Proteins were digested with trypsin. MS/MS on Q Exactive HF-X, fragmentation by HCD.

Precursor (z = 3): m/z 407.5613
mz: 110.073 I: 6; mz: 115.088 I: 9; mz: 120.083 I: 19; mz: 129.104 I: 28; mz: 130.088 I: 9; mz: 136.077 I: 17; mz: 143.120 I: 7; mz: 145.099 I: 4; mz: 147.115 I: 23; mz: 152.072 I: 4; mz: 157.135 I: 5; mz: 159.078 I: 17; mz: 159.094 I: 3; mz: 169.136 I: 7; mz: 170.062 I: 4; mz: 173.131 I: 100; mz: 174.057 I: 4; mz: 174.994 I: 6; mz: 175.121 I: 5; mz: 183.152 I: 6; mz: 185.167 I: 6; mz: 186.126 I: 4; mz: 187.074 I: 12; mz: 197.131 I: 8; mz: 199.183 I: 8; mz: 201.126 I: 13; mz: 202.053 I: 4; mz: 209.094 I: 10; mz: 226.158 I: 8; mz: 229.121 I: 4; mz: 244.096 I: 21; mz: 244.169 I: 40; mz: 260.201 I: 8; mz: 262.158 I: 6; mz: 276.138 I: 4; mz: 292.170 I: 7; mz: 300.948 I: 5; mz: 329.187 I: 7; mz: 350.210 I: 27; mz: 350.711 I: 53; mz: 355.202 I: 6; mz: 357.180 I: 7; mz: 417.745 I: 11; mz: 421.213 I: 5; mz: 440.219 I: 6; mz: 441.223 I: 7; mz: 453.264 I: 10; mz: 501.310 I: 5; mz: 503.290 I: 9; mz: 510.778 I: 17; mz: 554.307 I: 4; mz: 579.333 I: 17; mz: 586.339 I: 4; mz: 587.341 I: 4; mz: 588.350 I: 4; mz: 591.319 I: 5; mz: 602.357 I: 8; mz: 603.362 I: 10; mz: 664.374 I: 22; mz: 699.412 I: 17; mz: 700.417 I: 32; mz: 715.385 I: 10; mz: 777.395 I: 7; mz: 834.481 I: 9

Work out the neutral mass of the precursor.
Take the m/z, subtract 1.00728, multiply what remains by 3, and you get 1219.662 Da.

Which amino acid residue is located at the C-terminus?
Lysine, written K.

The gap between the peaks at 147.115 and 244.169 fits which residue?
The separation is 97.054, consistent with proline (P) at residue mass 97.053.

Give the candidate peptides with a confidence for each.
SLDAGIYKEPK
Probability: 0.99

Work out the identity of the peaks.
129.104 y1-H2O; 130.088 y1-NH3; 136.077 imm. Y; 147.115 y1; 173.131 a2; 201.126 b2; 226.158 y2-H2O; 244.096 internal DAG; 244.169 y2; 355.202 y3-H2O; 357.180 internal LDAG; 417.745 y7²⁺; 421.213 internal YKE; 453.264 y8²⁺; 501.310 y4; 510.778 y9²⁺; 664.374 y5; 834.481 y7

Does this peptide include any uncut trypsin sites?
Yes, 1; the enzyme did not cut after K8.

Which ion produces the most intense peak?
The peak at m/z 173.131 is assigned to a2, which represents the first 2 residues (SL), charge 1+, minus CO.

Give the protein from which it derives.
Glycerophosphodiester phosphodiesterase (KII88_07180, A0AB35G0L1, Leuconostoc gelidum), residues 76 to 86; it is shared, with other genes numbering 2.